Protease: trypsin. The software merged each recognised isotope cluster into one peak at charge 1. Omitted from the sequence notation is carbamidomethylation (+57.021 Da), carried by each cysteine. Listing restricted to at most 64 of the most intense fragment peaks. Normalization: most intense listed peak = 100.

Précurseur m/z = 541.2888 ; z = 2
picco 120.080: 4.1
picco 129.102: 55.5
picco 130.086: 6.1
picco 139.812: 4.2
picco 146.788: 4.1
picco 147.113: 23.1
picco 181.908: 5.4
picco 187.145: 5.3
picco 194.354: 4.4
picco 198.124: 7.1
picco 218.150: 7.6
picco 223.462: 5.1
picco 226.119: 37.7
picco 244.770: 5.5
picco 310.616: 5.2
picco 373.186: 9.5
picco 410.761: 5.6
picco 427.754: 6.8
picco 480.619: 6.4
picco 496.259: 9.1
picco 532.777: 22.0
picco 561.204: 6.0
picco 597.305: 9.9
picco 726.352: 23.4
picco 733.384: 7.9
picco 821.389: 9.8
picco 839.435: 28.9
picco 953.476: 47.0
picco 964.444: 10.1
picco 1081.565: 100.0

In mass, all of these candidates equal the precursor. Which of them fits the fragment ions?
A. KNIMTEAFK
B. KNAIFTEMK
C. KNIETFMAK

Answer: C
Match counts for b and y ions: 4 for A, 3 for B and 8 for C.

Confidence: 99%
Marked peaks:
precursor 1081.57
y1-H2O 129.10
y8 953.48
b2-NH3 226.12
y7 839.44
y6 726.35
y1 147.11
precursor-NH3 2+ 532.78
y5 597.31
y4 496.26
b6 733.38
y2 218.15
y1-NH3 130.09
imm F 120.08